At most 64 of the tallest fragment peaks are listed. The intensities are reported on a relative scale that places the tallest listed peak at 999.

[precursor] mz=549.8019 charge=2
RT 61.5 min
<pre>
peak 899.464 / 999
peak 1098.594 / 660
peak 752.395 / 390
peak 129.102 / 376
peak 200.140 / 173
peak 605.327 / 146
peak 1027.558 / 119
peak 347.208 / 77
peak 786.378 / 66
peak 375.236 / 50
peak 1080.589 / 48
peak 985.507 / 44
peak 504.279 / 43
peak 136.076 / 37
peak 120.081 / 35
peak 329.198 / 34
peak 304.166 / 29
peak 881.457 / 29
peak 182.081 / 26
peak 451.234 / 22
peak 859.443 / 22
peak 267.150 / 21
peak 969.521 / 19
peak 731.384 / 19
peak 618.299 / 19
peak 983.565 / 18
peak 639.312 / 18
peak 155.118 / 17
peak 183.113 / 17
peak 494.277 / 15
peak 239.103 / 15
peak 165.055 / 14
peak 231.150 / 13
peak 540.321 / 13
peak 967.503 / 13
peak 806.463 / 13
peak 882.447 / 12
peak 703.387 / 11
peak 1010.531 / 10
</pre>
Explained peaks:
120.08 → imm. F
183.11 → b2-NH3
200.14 → b2
329.20 → b3-H2O
347.21 → b3
375.24 → y3
494.28 → b4
504.28 → y4
605.33 → y5
752.40 → y6
881.46 → y7-H2O
899.46 → y7
967.50 → b8
1010.53 → y8-NH3
1027.56 → y8
1098.59 → prec
Best hit: AKFFTESRL
Probability correct: 99%
Formula: C51H79N13O14; Calculated monoisotopic mass: 1097.5869 Da; Precursor error: +2.1 ppm; Share of listed intensity explained: 76%; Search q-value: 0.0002; Protein: Staphylococcal nuclease domain-containing protein 1 (SND1, Q7KZF4); Taxon: Homo sapiens; Precursor neutral mass: 1097.589 Da

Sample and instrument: The sample analysed here came from Homo sapiens. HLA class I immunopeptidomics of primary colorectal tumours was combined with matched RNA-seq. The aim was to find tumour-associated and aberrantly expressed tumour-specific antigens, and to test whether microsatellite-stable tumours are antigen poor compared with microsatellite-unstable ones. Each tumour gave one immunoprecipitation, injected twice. Conditions of this sample: material: primary tumor tissue (colon); clinical group: colorectal adenocarcinoma; extract: HLA class I peptides (W6/32 immunoprecipitation). The workflow contained no protease digestion step. Mass spectrometer used: Orbitrap Ascend.